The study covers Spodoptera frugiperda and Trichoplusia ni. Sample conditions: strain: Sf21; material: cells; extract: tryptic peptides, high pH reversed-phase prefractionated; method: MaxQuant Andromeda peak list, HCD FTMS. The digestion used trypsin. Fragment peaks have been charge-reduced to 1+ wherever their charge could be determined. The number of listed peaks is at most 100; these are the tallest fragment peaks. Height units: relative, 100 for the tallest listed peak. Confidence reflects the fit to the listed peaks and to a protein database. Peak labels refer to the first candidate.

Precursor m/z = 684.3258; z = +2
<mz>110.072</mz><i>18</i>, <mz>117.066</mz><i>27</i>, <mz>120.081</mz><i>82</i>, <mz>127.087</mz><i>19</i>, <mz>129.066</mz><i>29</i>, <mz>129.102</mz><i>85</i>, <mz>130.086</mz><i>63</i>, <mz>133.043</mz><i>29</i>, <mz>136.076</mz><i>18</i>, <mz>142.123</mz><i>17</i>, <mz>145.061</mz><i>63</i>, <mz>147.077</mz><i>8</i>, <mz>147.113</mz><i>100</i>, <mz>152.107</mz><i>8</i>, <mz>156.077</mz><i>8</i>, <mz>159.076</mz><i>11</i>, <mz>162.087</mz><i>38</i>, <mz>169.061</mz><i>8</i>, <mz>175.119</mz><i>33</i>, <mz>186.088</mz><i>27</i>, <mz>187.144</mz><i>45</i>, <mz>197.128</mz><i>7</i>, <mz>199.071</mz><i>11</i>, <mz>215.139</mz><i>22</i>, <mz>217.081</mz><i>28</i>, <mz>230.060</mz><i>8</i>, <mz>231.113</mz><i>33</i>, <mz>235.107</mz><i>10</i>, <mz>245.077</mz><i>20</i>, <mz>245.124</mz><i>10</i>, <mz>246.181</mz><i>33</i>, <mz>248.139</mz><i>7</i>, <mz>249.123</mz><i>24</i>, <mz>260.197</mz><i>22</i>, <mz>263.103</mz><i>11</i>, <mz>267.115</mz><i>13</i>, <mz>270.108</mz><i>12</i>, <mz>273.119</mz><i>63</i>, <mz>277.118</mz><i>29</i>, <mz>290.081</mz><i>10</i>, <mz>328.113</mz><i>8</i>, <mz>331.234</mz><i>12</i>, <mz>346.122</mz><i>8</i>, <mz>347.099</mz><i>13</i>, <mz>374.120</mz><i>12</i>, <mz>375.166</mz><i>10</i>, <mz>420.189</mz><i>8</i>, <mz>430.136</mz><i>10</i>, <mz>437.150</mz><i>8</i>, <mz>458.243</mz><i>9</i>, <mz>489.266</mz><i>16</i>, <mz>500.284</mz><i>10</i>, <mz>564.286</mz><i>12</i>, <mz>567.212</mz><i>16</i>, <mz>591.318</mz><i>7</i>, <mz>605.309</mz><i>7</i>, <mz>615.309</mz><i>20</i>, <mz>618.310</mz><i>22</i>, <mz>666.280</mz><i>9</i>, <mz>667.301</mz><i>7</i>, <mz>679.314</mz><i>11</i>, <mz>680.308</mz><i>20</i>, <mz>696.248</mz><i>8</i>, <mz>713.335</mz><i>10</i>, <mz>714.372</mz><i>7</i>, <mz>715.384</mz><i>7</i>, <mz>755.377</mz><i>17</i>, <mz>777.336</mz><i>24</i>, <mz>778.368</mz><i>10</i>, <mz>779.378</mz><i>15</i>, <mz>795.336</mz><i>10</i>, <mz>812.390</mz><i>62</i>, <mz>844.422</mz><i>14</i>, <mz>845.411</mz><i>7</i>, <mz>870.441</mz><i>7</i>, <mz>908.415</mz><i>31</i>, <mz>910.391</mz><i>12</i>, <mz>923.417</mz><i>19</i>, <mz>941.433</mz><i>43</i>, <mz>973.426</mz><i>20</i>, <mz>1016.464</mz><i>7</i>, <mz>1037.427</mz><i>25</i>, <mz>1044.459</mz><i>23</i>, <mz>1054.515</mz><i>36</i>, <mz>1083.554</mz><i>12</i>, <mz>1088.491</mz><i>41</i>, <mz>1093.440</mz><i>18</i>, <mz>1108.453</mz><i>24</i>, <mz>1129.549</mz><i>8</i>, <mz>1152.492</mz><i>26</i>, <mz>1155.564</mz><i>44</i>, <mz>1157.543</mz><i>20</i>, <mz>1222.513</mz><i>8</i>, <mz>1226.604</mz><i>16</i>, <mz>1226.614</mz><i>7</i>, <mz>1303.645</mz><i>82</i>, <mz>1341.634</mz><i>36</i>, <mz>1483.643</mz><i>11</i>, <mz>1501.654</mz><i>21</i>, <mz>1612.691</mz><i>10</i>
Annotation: 147.113 (y1), 260.197 (y2), 331.234 (y3), 591.318 (y5), 777.336 (b6), 1037.427 (b8), 1108.453 (b9), 129.102 (y1-H2O), 130.086 (y1-NH3), 713.335 (b6-CH4SO), 973.426 (b8-CH4SO), 1044.459 (b9-CH4SO), 1157.543 (b10-CH4SO), 120.081 (immonium F)
Top hit: RFPNM(+15.99)DMEALK, high, 90%
Modified residues: oxidation on M5
Molecular formula: C58H94N16O18S2
Calculated monoisotopic mass: 1366.6373 Da
Explained intensity: 24%
Bonds covered: 4 of 10
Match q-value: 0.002
Neutral mass: 1366.637 Da
Order not fixed by the main ion series: R1-D6, M7-E8